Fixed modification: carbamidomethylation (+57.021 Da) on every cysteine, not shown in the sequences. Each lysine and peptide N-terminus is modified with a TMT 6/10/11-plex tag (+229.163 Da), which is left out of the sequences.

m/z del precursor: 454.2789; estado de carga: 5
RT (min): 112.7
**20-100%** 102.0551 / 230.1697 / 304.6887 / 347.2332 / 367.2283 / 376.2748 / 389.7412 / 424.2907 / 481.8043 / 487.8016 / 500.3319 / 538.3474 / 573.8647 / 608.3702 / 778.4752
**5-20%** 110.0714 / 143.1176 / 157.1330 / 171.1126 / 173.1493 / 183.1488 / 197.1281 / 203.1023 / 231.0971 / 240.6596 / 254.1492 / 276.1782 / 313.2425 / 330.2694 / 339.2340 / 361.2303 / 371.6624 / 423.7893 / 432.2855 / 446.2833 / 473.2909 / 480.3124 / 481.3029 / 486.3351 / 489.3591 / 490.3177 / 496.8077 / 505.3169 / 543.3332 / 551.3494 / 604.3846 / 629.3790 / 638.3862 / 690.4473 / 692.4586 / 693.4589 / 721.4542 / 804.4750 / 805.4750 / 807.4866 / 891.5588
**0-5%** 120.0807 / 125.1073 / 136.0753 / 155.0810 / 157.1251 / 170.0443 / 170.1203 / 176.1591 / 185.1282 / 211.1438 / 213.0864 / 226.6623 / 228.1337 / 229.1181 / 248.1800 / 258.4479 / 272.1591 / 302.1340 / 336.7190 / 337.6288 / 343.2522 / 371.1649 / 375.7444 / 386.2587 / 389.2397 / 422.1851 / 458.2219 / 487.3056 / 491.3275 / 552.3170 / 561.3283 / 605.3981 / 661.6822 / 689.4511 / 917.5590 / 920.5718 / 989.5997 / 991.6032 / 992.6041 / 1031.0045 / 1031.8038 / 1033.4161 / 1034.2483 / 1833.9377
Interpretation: HLAGLGLTEAIDKNK (99%)
Formula: C93[13C]12H178N23[15N]3O28
Theoretical neutral mass: 2266.3618 Da
Backbone bonds with an ion: 14 of 14
Source protein: Serpin H1 (Serpinh1, P19324)
Protein positions: 319-333
Precursor neutral mass: 2266.358 Da
Residues whose order the peaks leave open: none
Fragment assignments: 102.0551 imm(E), 110.0714 imm(H), 143.1176 GL-CO internal, 157.1330 LA-CO internal, 171.1126 GL internal, 185.1282 LA internal, 203.1023 TE-CO internal, 213.0864 TE-H2O internal, 228.1337 GLG internal, 229.1181 ID internal, 230.1697 intact tag, 231.0971 TE internal, 240.6596 b2++, 254.1492 GLT-H2O internal, 272.1591 GLT internal, 276.1782 b3++, 302.1340 TEA internal, 304.6887 b4++, 339.2340 a1, 361.2303 b5++, 367.2283 b1, 376.2748 y1, 389.7412 b6++, 424.2907 y3++, 446.2833 b7++, 473.2909 y2-NH3, 480.3124 b2, 481.8043 y4++, 487.8016 b8-H2O++, 490.3177 y2, 496.8077 b8++, 538.3474 y5++, 551.3494 b3, 561.3283 b9++, 573.8647 y6++, 608.3702 b4, 629.3790 y7-H2O++, 638.3862 y7++, 693.4589 a5, 721.4542 b5, 778.4752 b6, 891.5588 b7, 992.6041 b8

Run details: The sample comes from Mus musculus. Experimental condition: material: primary lung fibroblasts; tmt channels: control, hypoosmotic, hyperosmotic, low temperature, high temperature (duplicates) mixed in one run. The enzyme used for digestion was trypsin. MS/MS on Q Exactive, fragmentation by HCD.